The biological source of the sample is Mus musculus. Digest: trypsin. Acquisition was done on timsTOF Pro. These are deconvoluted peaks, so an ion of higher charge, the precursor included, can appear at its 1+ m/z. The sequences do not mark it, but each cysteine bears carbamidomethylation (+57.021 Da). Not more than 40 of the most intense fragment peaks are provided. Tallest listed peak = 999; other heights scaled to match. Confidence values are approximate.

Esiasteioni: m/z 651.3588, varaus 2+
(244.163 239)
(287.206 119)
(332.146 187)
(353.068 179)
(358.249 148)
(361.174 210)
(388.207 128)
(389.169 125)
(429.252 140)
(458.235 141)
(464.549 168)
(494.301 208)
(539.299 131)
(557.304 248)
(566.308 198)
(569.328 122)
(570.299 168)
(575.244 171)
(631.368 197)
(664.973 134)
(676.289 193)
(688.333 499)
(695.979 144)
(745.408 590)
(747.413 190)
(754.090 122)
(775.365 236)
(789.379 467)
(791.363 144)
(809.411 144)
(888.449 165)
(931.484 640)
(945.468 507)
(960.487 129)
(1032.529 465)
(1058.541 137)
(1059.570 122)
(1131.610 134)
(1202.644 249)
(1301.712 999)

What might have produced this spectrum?
VAVTWGGHHIPK (confidence 99%)

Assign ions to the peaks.
1301.712,prec
931.484,y8
745.408,y7
945.468,b9
1032.529,y9
1202.644,y11
557.304,b5
244.163,y2
494.301,y4
566.308,y10^2
631.368,y5
332.146,internal GHH
458.235,internal AVTW
1058.541,b10
1131.610,y10
539.299,b5-H2O
388.207,internal HHI
389.169,internal GGHH

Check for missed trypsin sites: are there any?
No, none.

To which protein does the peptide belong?
Filamin-B (Flnb, Q80X90), residues 525 to 536.